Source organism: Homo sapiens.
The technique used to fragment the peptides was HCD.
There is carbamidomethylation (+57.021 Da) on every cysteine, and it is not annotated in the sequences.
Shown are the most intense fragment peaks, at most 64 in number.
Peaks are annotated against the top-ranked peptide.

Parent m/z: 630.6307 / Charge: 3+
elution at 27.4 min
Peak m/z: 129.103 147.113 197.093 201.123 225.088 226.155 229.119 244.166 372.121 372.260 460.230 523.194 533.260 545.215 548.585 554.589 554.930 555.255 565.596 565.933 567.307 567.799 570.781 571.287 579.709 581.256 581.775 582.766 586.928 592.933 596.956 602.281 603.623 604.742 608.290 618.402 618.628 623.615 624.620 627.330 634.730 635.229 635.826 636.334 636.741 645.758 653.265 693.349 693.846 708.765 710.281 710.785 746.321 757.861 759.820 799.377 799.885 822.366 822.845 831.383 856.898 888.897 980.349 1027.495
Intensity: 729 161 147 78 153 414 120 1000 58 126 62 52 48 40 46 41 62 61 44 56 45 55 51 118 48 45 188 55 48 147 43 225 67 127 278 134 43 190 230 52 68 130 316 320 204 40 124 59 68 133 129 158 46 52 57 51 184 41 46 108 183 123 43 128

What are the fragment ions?
147.113 = y1 +K, 244.166 = y2 +P, 372.260 = y3 +K, 618.402 = y5 +FV, 567.307 = y9++, 635.826 = y10++ +H, 693.349 = y11++ +D, 757.861 = y12++ +E, 831.383 = y13++ +M[+15.9949], 554.589 = y13+++, 888.897 = y14++ +D, 592.933 = y14+++, 229.119 = b2 +LD, 636.741 = b10++, 710.281 = b11++ +F, 759.820 = b12++ +V, 129.103 = y1-H2O, 226.155 = y2-H2O, 627.330 = y10-NH3++, 822.366 = y13-H2O++, 856.898 = y14-CH4SO++, 201.123 = a2, 624.620 = precursor-H2O+++, 693.846 = y11++ M+1, 710.785 = b11++ M+1

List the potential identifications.
LDM[+15.9949]EDHRDEDFVKPK
Match probability: 99%
Lower-ranked matches: -